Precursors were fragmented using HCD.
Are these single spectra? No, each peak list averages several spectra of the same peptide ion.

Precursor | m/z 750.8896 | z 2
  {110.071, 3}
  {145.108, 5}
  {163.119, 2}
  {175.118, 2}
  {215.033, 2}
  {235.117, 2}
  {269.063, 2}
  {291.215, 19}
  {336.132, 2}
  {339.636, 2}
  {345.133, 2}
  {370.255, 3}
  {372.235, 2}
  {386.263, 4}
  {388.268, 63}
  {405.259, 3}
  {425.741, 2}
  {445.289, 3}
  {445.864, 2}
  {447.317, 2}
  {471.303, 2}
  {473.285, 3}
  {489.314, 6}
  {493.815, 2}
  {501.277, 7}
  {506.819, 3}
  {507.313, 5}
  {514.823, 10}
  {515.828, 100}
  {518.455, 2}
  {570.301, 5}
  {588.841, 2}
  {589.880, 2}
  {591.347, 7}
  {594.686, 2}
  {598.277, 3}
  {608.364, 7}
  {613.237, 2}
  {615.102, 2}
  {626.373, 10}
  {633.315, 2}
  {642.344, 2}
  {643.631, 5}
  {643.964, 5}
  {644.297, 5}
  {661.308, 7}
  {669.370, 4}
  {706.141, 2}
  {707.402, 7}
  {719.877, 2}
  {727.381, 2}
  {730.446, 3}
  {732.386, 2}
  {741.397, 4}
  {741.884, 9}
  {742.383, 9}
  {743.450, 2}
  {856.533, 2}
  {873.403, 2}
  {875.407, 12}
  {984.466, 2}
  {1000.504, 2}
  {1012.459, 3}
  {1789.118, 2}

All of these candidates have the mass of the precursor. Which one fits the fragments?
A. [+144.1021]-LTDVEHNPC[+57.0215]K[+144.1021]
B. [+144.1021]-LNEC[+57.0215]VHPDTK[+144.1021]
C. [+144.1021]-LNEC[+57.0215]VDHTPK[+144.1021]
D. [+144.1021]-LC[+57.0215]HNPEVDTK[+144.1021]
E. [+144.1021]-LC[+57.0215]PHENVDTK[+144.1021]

C: [+144.1021]-LNEC[+57.0215]VDHTPK[+144.1021].

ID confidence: confident, 99%
Interpreted peaks: Imm-H (110.071), whole tag (145.108), y1 (291.215), y2-H2O (370.255), b2 (372.235), y2 (388.268), y3-H2O (471.303), a3 (473.285), y3 (489.314), b3 (501.277), y4-H2O (608.364), y4 (626.373), a4 (633.315), b4 (661.308), y5 (741.397), precursor-H2O++ (741.884), precursor-NH3++ (742.383), b6 (875.407), a7 (984.466), y7 (1000.504), b7 (1012.459)